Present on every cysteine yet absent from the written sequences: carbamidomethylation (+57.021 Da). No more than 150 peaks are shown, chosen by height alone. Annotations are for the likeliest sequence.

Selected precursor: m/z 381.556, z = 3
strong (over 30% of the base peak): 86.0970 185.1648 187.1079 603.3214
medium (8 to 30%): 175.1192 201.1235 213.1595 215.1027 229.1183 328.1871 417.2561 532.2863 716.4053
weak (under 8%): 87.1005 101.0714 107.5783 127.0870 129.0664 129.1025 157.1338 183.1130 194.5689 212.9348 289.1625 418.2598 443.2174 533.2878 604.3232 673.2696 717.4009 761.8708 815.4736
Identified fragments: 175.1192 = y1 | 289.1625 = y2 | 417.2561 = y3 | 532.2863 = y4 | 603.3214 = y5 | 716.4053 = y6 | 815.4736 = y7 | 213.1595 = b2 | 328.1871 = b3 | 185.1648 = a2 | 187.1079 = int. DV-CO | 201.1235 = int. LD-CO | 215.1027 = int. DV | 229.1183 = int. LD | 86.0970 = imm L/I | 87.1005 = imm L/I 13C | 418.2598 = y3 13C | 533.2878 = y4 13C | 604.3232 = y5 13C
Peptide: VLDVLADKNR (confidence 99%)
Chemical formula: C49H87N15O16; Calculated mass: 1141.6455 Da; Intensity explained: 89%; Bond coverage: 8 of 9; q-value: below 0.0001; Order not shown by the fragments: V1-L2

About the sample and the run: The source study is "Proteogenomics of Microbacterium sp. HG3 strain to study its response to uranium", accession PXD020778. The sample material stems from Microbacterium sp. Sample conditions: strain: HG3. Proteins were proteolysed with trypsin. Instrument = Q Exactive HF.